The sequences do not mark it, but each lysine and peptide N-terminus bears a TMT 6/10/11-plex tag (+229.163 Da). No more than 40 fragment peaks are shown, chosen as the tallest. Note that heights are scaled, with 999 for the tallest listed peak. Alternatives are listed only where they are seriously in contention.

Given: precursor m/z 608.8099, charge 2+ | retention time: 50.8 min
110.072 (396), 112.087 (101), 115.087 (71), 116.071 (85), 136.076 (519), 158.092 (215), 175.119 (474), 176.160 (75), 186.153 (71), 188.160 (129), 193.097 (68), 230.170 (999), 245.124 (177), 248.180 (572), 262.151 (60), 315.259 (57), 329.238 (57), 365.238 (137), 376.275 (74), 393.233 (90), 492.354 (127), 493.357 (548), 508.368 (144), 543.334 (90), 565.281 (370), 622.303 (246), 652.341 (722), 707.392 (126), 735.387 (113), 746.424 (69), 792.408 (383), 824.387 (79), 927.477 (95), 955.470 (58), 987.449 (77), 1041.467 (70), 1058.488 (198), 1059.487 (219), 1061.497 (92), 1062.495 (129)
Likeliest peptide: YGDGLGYSR
ID confidence: 99%
PTMs: only the fixed ones
Formula: C51[13C]4H82N13[15N]O17
Matched intensity: 59%
What each peak is: 175.12 [y1], 262.15 [y2], 652.34 [y6], 824.39 [y8], 393.23 [b1], 565.28 [b3], 622.30 [b4], 735.39 [b5], 792.41 [b6], 955.47 [b7], 158.09 [y1-NH3], 245.12 [y2-NH3], 365.24 [a1], 707.39 [a5], 927.48 [a7], 112.09 [Imm-R-NH3], 136.08 [Imm-Y], 230.17 [whole tag]

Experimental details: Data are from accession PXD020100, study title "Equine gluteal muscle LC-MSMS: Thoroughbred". The analysed material came from Equus caballus. Experimental condition: strain: Thoroughbred; material: gluteus medius muscle; mixed groups: 5 RER-susceptible and 5 control horses in one TMT11 multiplex. The protein sample was treated with trypsin for digestion. Data acquired on Q Exactive HF.